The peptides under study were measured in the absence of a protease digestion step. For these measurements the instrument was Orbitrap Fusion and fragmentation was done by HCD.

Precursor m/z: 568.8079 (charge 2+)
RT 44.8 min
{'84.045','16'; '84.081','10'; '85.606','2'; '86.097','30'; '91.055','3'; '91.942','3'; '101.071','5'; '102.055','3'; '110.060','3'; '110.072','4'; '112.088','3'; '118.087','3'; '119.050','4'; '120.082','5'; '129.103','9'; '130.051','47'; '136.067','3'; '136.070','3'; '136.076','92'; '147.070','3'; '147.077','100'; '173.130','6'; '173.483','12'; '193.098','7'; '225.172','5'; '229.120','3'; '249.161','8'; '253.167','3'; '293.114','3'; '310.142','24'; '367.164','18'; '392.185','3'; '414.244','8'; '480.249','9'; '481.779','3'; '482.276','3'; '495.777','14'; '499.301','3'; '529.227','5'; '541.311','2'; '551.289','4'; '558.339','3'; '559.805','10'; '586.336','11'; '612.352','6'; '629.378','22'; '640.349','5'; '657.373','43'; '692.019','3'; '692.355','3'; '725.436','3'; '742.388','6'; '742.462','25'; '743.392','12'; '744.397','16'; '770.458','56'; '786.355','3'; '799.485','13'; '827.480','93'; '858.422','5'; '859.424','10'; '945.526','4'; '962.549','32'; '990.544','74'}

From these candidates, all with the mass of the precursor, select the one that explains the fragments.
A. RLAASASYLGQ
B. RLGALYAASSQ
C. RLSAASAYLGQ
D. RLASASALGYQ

D = RLASASALGYQ. Number of matched b and y ions: 6 for A, 4 for B, 8 for C and 13 for D.

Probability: 0.99
Peak identities: 84.045: imm(Q-NH3) | 86.097: imm(L/I) | 101.071: imm(Q) | 112.088: imm(R-NH3) | 130.051: y1-NH3 | 136.076: imm(Y) | 147.077: y1 | 253.167: b2-NH3 | 293.114: y2-NH3 | 310.142: y2 | 367.164: y3 | 414.244: b9 2+ | 480.249: y4 | 482.276: b5-NH3 | 495.777: b10 2+ | 499.301: b5 | 551.289: y5 | 558.339: a6 | 559.805: parent-H2O 2+ | 586.336: b6 | 629.378: a7 | 640.349: b7-NH3 | 657.373: b7 | 742.462: a8 | 770.458: b8 | 799.485: a9 | 827.480: b9 | 962.549: a10 | 990.544: b10